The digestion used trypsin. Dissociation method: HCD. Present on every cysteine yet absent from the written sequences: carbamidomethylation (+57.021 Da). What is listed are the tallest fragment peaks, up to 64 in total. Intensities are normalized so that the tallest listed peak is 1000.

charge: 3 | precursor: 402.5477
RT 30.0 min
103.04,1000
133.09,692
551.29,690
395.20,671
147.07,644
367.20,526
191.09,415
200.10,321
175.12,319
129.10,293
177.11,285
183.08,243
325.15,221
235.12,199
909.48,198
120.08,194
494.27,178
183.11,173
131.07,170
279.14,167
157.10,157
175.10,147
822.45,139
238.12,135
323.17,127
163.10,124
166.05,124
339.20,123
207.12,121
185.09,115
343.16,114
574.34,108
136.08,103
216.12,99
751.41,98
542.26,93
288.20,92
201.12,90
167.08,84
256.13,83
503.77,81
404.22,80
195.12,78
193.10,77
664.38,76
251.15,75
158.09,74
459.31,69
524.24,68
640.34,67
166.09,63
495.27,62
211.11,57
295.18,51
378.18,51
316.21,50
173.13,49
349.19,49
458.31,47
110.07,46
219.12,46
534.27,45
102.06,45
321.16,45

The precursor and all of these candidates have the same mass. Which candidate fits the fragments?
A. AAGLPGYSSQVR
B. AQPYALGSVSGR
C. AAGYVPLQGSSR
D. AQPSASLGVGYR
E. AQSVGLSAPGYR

D, i.e. AQPSASLGVGYR. For the b and y ions, the match counts are 3 for A, 4 for B, 6 for C, 11 for D and 4 for E.

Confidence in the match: 0.99
Interpreted peaks: 136.08 = Y immonium, 158.09 = y1-NH3+, 175.12 = y1+, 183.08 = b2-NH3+, 200.10 = b2+, 238.12 = int(PSA-H2O), 256.13 = int(PSA), 279.14 = b3-H2O+, 321.16 = y2-NH3+, 343.16 = int(PSAS), 378.18 = y3-NH3+, 395.20 = y3+, 494.27 = y4+, 503.77 = y10++, 534.27 = y5-NH3+, 542.26 = b6+, 551.29 = y5+, 664.38 = y6+, 751.41 = y7+, 822.45 = y8+, 909.48 = y9+